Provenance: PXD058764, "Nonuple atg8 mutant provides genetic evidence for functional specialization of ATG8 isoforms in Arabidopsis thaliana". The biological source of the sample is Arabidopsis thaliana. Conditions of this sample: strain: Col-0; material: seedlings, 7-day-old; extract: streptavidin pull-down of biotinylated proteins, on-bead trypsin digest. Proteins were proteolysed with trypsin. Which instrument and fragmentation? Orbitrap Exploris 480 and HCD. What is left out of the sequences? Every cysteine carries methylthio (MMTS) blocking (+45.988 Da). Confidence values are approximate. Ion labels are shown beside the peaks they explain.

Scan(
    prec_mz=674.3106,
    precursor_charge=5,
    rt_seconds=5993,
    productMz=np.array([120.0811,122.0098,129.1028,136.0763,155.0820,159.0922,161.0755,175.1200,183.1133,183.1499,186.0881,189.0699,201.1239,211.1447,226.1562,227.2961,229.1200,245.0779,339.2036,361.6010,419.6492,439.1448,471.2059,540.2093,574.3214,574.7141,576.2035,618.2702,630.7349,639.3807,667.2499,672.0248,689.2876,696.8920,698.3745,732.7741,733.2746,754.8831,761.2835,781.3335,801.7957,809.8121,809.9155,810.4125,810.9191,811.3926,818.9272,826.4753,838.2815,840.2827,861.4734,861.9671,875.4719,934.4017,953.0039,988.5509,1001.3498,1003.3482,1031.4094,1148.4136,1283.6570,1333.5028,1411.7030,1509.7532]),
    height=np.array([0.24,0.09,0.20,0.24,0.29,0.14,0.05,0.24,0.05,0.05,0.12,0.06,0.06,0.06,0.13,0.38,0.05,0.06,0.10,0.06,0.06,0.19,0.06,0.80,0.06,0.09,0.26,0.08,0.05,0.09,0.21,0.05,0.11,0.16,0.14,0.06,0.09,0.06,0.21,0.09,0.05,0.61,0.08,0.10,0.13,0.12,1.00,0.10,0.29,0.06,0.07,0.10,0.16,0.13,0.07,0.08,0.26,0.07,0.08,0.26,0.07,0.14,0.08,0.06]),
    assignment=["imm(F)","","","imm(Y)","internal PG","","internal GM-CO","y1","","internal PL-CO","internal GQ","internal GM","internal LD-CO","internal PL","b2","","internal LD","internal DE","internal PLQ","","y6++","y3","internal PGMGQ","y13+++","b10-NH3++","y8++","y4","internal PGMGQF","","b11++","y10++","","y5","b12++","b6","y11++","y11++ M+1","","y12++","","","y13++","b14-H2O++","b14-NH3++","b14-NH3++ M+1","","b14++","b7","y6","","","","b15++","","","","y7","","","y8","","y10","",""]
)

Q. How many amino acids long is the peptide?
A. Residue count: 28.

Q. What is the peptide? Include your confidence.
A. KPETEIKPLQLDEDLPGMGQFYCLHCDR
Confidence: almost certain, 99%

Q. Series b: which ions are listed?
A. b2, b6, b7, b11, b12, b14 and b15.

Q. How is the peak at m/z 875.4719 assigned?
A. The peak at m/z 875.4719 is b15++: the first 15 residues (KPETEIKPLQLDEDL), charge 2+.

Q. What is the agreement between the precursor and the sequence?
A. Computed m/z 674.3116, giving -1.5 ppm error.